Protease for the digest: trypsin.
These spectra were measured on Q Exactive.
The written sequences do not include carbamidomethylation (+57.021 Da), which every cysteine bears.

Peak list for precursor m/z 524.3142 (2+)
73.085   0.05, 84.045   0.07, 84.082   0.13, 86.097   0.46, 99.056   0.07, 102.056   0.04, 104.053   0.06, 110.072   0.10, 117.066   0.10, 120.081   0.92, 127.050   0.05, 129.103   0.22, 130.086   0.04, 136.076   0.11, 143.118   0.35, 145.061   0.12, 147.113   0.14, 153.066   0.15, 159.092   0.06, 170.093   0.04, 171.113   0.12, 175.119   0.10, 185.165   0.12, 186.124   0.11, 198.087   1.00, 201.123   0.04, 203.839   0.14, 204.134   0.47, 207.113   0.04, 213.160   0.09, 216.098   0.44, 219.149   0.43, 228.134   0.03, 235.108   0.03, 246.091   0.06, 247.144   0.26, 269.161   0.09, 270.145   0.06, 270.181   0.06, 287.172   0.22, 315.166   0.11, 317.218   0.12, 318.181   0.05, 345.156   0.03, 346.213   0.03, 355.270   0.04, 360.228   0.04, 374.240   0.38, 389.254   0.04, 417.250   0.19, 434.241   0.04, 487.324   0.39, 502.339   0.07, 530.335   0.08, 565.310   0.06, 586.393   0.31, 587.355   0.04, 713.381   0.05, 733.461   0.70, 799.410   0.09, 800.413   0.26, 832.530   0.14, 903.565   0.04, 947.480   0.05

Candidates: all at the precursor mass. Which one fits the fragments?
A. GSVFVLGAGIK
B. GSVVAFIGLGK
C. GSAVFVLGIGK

C - GSAVFVLGIGK. Matched b and y fragment ions: 4 for A, 7 for B and 12 for C.

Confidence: high, 99%
Fragment annotation: 84.082: imm. K-NH3, 86.097: imm. L/I, 117.066: a2, 120.081: imm. F, 127.050: b2-H2O, 129.103: y1-H2O, 130.086: y1-NH3, 143.118: internal-AV-CO, 145.061: b2, 147.113: y1, 171.113: internal-AV, 185.165: internal-VL-CO, 186.124: y2-H2O, 198.087: b3-H2O, 204.134: y2, 213.160: internal-VL, 216.098: b3, 219.149: internal-VF-CO, 228.134: internal-GIG, 247.144: internal-VF, 270.181: internal-VLG, 287.172: a4, 315.166: b4, 317.218: y3, 318.181: internal-AVF, 346.213: internal-VFV, 360.228: internal-FVL, 374.240: y4, 417.250: internal-AVFV, 487.324: y5, 586.393: y6, 733.461: y7, 832.530: y8, 903.565: y9